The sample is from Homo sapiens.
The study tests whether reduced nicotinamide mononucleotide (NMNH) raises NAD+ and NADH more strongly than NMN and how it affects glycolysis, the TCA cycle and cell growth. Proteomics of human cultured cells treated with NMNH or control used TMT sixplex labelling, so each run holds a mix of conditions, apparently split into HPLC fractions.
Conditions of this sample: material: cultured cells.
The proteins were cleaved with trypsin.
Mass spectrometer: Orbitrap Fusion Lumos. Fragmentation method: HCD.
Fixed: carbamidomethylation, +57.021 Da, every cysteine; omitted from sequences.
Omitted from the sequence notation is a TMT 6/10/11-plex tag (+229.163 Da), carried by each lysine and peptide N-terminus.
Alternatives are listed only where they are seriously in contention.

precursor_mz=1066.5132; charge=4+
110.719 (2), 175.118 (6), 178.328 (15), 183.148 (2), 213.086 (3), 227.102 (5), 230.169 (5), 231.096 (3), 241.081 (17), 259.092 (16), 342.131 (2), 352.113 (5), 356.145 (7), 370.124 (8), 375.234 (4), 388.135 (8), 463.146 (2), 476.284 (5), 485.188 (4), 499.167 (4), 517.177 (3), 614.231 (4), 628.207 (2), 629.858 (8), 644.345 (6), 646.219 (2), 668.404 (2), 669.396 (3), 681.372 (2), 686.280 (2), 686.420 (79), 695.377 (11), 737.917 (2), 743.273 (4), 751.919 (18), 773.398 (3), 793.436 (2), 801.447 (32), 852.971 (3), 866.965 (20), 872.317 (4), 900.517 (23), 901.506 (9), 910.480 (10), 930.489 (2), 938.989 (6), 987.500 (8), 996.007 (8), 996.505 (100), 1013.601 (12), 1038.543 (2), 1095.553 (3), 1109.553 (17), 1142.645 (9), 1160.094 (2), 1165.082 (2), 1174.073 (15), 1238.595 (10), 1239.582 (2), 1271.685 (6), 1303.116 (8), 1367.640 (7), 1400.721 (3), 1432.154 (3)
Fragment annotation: {"175.118": "y1", "213.086": "int(DP)", "227.102": "int(PE)", "230.169": "cleaved tag", "231.096": "int(TE)", "241.081": "int(EE-H2O)", "259.092": "int(EE)", "342.131": "int(DPE)", "356.145": "int(PEE)", "370.124": "int(EEE-H2O)", "375.234": "y3", "388.135": "int(EEE)", "476.284": "y4", "485.188": "int(PEEE)", "517.177": "int(EEEE)", "614.231": "int(PEEEE)", "629.858": "b7^2", "644.345": "b4", "668.404": "y6-H2O", "669.396": "y6-NH3", "686.420": "y6", "695.377": "b8^2", "743.273": "int(PEEEEE)", "751.919": "b9^2", "793.436": "b10-H2O^2", "801.447": "y7", "866.965": "b11^2", "900.517": "y8", "910.480": "b12^2", "938.989": "b13^2", "987.500": "b14-H2O^2", "996.505": "b14^2", "1013.601": "y9", "1109.553": "b16^2", "1142.645": "y10", "1174.073": "b17^2", "1238.595": "b18^2", "1271.685": "y11", "1303.116": "b19^2", "1367.640": "b20^2", "1400.721": "y12", "1432.154": "b21^2"}
Proposed peptide: GLEDEQKMLTESGDPEEEEEEEEELVDPLTTVR
Chance of being right: 99%
Elemental formula: C173[13C]8H290N40[15N]2O73S | Theoretical neutral mass: 4262.0201 Da | Share of listed intensity explained: 87% | Bonds covered: 23 of 32 | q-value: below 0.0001 | Stretches of unproven order: G1-D4, E5-K7, T10-E11, P15-E16, P28-L29, T31-V32